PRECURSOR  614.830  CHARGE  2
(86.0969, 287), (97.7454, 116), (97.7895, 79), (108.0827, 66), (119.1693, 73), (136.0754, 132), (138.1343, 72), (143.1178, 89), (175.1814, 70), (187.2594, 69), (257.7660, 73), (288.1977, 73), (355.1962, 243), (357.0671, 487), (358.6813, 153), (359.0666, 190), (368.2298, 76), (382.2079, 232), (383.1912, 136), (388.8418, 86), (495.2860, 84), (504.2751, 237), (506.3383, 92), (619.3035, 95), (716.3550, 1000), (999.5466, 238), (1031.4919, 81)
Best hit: QTGILPN[+0.9840]SELR
Reliability: 99%
PTMs: deamidation on N7 | Formula: C52H89N15O19 | Calculated mass: 1227.6459 Da | Matched intensity: 53% | Bond coverage: 4 of 10 | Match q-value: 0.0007 | Measured neutral mass: 1227.645 Da | Residues the ladder does not order: Q1-T2, G3-L5, S8-R11
Labelled peaks:
- 716.3550: y6
- 86.0969: imm(L/I)
- 999.5466: y9
- 504.2751: y4
- 382.2079: b4-H2O
- 358.6813: y6++
- 383.1912: b4-NH3
- 619.3035: y5
- 495.2860: b5-H2O

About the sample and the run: Organism(s): Flavobacterium johnsoniae. Recorded for this sample: strain: CJ1827 (streptomycin-resistant derivative of ATCC 17061); material: cell lysate; medium: Casitone Yeast Extract (CYE); extract: anti-GFP co-immunoprecipitation after DSSO cross-linking. The protease used was trypsin. MS/MS acquired on Q Exactive Plus. Fragment m/z values are singly charged equivalents where a charge could be assigned, and as recorded otherwise.